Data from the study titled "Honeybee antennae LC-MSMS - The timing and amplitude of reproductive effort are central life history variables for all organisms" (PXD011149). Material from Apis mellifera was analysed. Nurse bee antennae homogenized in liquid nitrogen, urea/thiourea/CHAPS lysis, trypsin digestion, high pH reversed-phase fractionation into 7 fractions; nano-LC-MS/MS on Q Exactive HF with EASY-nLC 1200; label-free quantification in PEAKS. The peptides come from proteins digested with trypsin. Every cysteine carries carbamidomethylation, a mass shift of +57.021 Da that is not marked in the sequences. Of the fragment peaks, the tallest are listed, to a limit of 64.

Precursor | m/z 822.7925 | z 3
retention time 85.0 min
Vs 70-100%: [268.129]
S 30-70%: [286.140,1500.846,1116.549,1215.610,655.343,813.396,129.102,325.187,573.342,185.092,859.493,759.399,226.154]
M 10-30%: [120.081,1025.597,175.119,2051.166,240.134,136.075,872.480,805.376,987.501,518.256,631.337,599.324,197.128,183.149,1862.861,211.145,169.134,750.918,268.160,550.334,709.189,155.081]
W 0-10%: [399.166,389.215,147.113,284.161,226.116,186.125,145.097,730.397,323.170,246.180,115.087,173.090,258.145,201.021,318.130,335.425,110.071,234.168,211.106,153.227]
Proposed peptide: (+42.01)-AATMPINPKPFLNGLTGKPVMVK
Match confidence: 90%
PTMs: acetylation on the N-terminus
Elemental formula: C113H188N28O29S2
Backbone bonds with an ion: 7 of 22
Taxon: Apis mellifera
Measured neutral mass: 2465.356 Da
Order taken from the database: A1-A2, P5-K9, P10-K18, P19-M21
Peak annotations:
- 120.081: Imm-F
- 129.102: y1-H2O
- 147.113: y1
- 185.092: b2
- 246.180: y2
- 258.145: a3
- 268.129: b3-H2O
- 286.140: b3
- 325.187: int(PIN)
- 399.166: b4-H2O
- 550.334: int(PINPK)
- 573.342: y5
- 1025.597: y19²⁺
- 1500.846: y14
Likely interfering peptide: LSTEVEDLQIEVDR (2+, m/z 823.42): y1 175.119, y3 389.215, y4 518.256, y5 631.337, y6 759.399, y7 872.480, y9 1116.549